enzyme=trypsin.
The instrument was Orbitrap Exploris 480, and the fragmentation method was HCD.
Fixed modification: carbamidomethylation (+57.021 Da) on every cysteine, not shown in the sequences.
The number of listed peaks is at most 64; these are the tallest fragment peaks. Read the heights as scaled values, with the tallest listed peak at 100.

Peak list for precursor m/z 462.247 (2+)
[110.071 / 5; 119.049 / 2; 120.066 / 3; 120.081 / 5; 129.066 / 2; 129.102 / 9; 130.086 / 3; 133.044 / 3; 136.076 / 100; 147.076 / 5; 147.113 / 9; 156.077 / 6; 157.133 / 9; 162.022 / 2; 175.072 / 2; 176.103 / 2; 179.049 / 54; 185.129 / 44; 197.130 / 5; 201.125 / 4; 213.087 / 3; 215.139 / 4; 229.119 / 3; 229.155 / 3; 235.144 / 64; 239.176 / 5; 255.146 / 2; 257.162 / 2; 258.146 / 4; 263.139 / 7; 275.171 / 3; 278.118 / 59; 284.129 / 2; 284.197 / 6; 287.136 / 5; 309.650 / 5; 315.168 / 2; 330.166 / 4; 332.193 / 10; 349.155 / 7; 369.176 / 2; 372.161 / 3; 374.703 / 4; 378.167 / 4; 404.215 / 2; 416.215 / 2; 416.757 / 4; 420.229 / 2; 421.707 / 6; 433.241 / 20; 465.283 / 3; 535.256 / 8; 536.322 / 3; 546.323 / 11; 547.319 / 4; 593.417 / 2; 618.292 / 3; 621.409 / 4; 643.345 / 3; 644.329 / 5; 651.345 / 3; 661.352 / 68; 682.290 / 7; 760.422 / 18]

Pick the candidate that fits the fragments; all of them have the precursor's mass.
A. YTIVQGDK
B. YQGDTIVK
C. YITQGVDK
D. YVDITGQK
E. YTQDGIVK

Candidate D. Matching the b and y ions to the spectrum gives 2 for A, 3 for B, 2 for C, 9 for D and 2 for E.

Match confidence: 0.99
Assigned peaks:
  129.102 y1-H2O
  130.086 y1-NH3
  136.076 immonium Y
  147.113 y1
  197.130 internal IT-H2O
  201.125 internal DI-CO
  215.139 internal IT
  229.119 internal DI
  235.144 a2
  257.162 y2-H2O
  258.146 y2-NH3
  263.139 b2
  275.171 y2
  287.136 internal TGQ
  315.168 y3-NH3
  330.166 internal DIT
  332.193 y3
  378.167 b3
  416.215 y4-NH3
  433.241 y4
  546.323 y5
  643.345 y6-H2O
  644.329 y6-NH3
  661.352 y6
  760.422 y7